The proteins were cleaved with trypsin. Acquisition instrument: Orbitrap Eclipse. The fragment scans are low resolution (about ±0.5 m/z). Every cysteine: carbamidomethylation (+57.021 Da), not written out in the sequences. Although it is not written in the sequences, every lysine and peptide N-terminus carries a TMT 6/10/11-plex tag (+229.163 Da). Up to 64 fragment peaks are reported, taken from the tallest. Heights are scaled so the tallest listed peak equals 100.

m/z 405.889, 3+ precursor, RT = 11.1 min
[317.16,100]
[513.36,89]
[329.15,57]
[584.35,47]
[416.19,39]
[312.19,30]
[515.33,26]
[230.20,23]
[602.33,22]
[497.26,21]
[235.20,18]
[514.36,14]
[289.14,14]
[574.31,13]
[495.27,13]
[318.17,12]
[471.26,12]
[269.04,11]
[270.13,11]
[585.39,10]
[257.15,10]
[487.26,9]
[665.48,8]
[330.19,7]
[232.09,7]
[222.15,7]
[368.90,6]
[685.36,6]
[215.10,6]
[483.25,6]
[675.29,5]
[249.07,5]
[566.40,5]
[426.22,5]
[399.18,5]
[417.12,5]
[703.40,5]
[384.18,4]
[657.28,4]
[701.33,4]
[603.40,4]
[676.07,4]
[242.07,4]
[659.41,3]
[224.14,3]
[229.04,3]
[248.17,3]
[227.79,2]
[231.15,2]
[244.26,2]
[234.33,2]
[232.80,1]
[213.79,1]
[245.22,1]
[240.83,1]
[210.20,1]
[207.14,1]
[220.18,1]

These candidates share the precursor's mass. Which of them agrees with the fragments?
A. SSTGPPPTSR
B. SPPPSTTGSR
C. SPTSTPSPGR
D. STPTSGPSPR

C, which is SPTSTPSPGR. Tally of matched b and y ions: 3 for A, 2 for B, 10 for C and 7 for D.

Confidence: 99%
Identified fragments:
* 317.16 = b1+
* 513.36 = y5+
* 329.15 = y3+
* 584.35 = b4-H2O+
* 416.19 = y4+
* 515.33 = b3+
* 602.33 = b4+
* 497.26 = b3-H2O+
* 514.36 = y5+ isotope
* 289.14 = a1+
* 574.31 = a4+
* 495.27 = y5-H2O+
* 585.39 = b4-H2O+ isotope
* 257.15 = y5++
* 487.26 = a3+
* 232.09 = y2+
* 685.36 = b5-H2O+
* 215.10 = y2-NH3+
* 399.18 = y4-NH3+
* 417.12 = y4+ isotope
* 703.40 = b5+
* 701.33 = y7+
* 603.40 = b4+ isotope